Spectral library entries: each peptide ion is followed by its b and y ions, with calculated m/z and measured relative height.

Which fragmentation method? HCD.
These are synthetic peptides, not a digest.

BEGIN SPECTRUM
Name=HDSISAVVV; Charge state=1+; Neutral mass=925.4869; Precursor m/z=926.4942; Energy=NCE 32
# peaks
peak 217.1547 / 13 <y2>
peak 253.0931 / 608 <b2>
peak 340.1252 / 376 <b3>
peak 453.2092 / 311 <b4>
peak 540.2413 / 218 <b5>
peak 611.2784 / 672 <b6>
peak 710.3468 / 1000 <b7>
peak 809.4152 / 386 <b8>
END SPECTRUM

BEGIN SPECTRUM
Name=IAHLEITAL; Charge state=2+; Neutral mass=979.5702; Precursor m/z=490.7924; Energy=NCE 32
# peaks
peak 132.1019 / 1000 <y1>
peak 185.1284 / 43 <b2>
peak 203.1390 / 555 <y2>
peak 282.6606 / 28 <b5²⁺>
peak 304.1867 / 51 <y3>
peak 322.1874 / 607 <b3>
peak 339.2027 / 14 <b6²⁺>
peak 389.7265 / 47 <b7²⁺>
peak 425.2451 / 23 <b8²⁺>
peak 435.2714 / 338 <b4>
peak 546.3134 / 40 <y5>
peak 564.3140 / 963 <b5>
peak 659.3974 / 27 <y6>
peak 677.3981 / 407 <b6>
peak 778.4457 / 269 <b7>
peak 849.4828 / 158 <b8>
END SPECTRUM

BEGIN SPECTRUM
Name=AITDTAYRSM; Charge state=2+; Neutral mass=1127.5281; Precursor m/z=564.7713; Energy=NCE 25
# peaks
peak 150.0583 / 34 <y1>
peak 185.1284 / 525 <b2>
peak 237.0903 / 80 <y2>
peak 286.1761 / 181 <b3>
peak 364.6734 / 26 <y6²⁺>
peak 393.1915 / 95 <y3>
peak 401.2031 / 48 <b4>
peak 446.7298 / 13 <b8²⁺>
peak 472.7108 / 161 <y8²⁺>
peak 490.2458 / 13 <b9²⁺>
peak 502.2508 / 60 <b5>
peak 529.2527 / 34 <y9²⁺>
peak 556.2548 / 410 <y4>
peak 573.2878 / 30 <b6>
peak 627.2919 / 265 <y5>
peak 728.3396 / 323 <y6>
peak 736.3512 / 12 <b7>
peak 843.3665 / 287 <y7>
peak 892.4523 / 52 <b8>
peak 944.4142 / 1000 <y8>
peak 979.4843 / 16 <b9>
peak 1057.4983 / 6 <y9>
END SPECTRUM

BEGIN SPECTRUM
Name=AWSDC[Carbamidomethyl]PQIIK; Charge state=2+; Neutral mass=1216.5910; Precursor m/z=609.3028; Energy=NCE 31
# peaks
peak 147.1128 / 128 <y1>
peak 258.1237 / 432 <b2>
peak 260.1969 / 81 <y2>
peak 345.1557 / 23 <b3>
peak 373.2809 / 61 <y3>
peak 379.7151 / 29 <y6²⁺>
peak 460.1827 / 12 <b4>
peak 573.7842 / 22 <y9²⁺>
peak 598.3923 / 346 <y5>
peak 620.2133 / 15 <b5>
peak 758.4229 / 230 <y6>
peak 873.4499 / 169 <y7>
peak 960.4819 / 1000 <y8>
peak 1146.5612 / 12 <y9>
END SPECTRUM

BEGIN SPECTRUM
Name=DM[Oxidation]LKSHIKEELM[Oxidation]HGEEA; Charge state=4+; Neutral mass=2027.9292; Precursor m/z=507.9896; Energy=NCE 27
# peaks
peak 219.0975 / 18 <y2>
peak 263.0696 / 38 <b2>
peak 364.6734 / 28 <b6²⁺>
peak 376.1537 / 10 <b3>
peak 421.2155 / 35 <b7²⁺>
peak 485.2629 / 42 <b8²⁺>
peak 542.2656 / 58 <b13³⁺>
peak 549.7842 / 16 <b9²⁺>
peak 551.9349 / 12 <y14³⁺>
peak 561.2727 / 95 <b14³⁺>
peak 589.6296 / 43 <y15³⁺>
peak 604.2869 / 645 <b15³⁺>
peak 614.3055 / 42 <b10²⁺>
peak 638.6414 / 60 <y16³⁺>
peak 647.3011 / 1000 <b16³⁺>
peak 670.8476 / 14 <b11²⁺>
peak 728.3396 / 26 <b6>
peak 744.3653 / 18 <b12²⁺>
peak 812.8947 / 15 <b13²⁺>
peak 841.4055 / 34 <b14²⁺>
peak 841.4236 / 34 <b7>
END SPECTRUM